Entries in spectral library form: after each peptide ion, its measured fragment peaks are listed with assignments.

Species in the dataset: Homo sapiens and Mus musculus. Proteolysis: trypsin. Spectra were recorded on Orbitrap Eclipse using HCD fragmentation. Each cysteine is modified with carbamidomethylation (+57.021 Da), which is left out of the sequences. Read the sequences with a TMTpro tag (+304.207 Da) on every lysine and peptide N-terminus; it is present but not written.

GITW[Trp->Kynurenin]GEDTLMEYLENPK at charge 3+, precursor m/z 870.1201
(136.076,13.7) = imm(Y)
(181.474,31.9)
(181.480,18.2)
(199.071,5.5) = internal DT-H2O
(213.066,6.5)
(217.082,7.0) = internal DT
(230.170,9.7)
(249.160,10.3)
(261.090,14.6) = internal ME
(274.690,7.6) = y2^2
(305.214,14.2) = intact tag
(314.685,8.2)
(362.236,11.0) = b1
(381.104,5.5)
(388.288,8.8)
(447.325,7.3) = a2
(451.320,29.4) = y1
(467.751,9.8)
(475.320,36.7) = b2
(525.265,9.5)
(548.373,100.0) = y2
(558.357,5.5) = b3-H2O
(566.784,19.1)
(575.789,26.3)
(576.368,46.4) = b3
(584.794,12.4)
(593.394,47.3)
(609.328,6.1)
(623.326,5.5)
(632.331,8.5)
(662.416,14.3) = y3
(766.441,15.1) = b4
(791.458,9.9) = y4
(823.463,7.0) = b5
(904.543,6.3) = y5
(952.505,19.9) = b6
(1067.531,19.7) = b7
(1150.570,17.9) = b8-H2O
(1168.580,17.8) = b8
(1281.662,7.2) = b9
Assignment confidence: probable